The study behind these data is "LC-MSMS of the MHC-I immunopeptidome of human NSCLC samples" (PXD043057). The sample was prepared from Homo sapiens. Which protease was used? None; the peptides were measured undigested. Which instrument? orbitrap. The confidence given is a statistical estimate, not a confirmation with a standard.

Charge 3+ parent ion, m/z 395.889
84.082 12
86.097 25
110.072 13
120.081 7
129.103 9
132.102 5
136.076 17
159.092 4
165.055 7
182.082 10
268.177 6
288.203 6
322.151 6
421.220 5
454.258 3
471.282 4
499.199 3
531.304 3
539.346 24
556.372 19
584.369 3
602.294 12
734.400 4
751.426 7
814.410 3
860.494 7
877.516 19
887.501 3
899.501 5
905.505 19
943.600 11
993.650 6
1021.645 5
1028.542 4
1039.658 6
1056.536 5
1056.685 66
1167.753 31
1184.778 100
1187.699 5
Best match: KRWLPSHVY
Chance of being right: 0.99
Other candidates: none found
Explained intensity: 37%; Order taken from the database: K1-W3, P5-H7
Annotated peaks: y1 at 182.082 | y5 at 602.294 | b3 at 471.282 | b4 at 584.369 | b7 at 905.505 | b2-NH3 at 268.177 | b3-NH3 at 454.258 | b6-NH3 at 751.426 | b7-H2O at 887.501 | a4 at 556.372 | a7 at 877.516 | int. PSH at 322.151 | int. PSHV at 421.220 | imm(K-NH3) at 84.082 | imm(L/I) at 86.097 | imm(H) at 110.072 | imm(Y) at 136.076 | imm(W) at 159.092